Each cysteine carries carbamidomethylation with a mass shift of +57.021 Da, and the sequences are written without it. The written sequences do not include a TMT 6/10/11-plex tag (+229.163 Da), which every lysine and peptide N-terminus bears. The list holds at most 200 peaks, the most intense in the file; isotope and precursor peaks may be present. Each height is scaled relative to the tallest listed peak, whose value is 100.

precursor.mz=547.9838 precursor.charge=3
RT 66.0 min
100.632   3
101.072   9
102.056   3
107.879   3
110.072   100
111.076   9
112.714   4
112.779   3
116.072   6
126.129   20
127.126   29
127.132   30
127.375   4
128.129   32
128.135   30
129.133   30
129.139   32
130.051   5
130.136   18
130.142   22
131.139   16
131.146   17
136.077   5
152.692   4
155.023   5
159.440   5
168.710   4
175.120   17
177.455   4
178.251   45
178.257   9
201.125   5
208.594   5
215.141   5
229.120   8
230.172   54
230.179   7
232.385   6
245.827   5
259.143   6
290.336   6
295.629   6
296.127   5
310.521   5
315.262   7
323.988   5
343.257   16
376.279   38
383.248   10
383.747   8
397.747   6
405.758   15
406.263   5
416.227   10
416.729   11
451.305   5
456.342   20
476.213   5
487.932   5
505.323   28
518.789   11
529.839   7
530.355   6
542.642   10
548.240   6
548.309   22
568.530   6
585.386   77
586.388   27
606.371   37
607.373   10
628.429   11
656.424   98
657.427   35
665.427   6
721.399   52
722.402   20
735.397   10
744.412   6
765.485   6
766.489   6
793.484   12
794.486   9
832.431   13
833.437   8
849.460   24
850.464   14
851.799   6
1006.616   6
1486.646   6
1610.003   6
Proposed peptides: {"LLEAHQDTEK": "99%"}
Modified residues: only the fixed ones
Calculated monoisotopic mass: 1640.9139 Da
Mass error: +9.5 ppm
Explained intensity: 74%
Bonds covered: 9 of 9
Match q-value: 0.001
From protein: Flagellar FliJ protein (Dhaf_4146, B8FTR2)
Location: 100-109
Taxon: Desulfitobacterium hafniense
Precursor neutral mass: 1640.930 Da
Fragment assignments: 376.279 y1 | 505.323 y2 | 606.371 y3 | 721.399 y4 | 849.460 y5 | 343.257 b1 | 456.342 b2 | 585.386 b3 | 656.424 b4 | 793.484 b5 | 518.789 b7^2 | 832.431 y5-NH3 | 416.227 y5-H2O^2 | 315.262 a1 | 628.429 a4 | 765.485 a5 | 101.072 imm Q | 102.056 imm E | 110.072 imm H | 230.172 tag ion | 126.129 reporter | 127.126 reporter | 127.132 reporter | 128.129 reporter | 128.135 reporter | 129.133 reporter | 129.139 reporter | 130.136 reporter | 130.142 reporter | 131.139 reporter | 131.146 reporter | 111.076 imm H+i | 416.729 y5-H2O^2+i | 586.388 b3+i | 607.373 y3+i | 657.427 b4+i | 722.402 y4+i | 794.486 b5+i | 833.437 y5-NH3+i | 850.464 y5+i

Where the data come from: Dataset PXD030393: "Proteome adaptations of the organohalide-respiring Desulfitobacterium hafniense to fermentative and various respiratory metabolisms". The sample analysed here came from Desulfitobacterium hafniense DCB-2. Sample conditions: strain: DCB-2; material: cells; extract: OFF-Gel peptide fraction; fraction: 03. Cleavage enzyme: trypsin. Instrument: Orbitrap Fusion Lumos (fragmentation by HCD).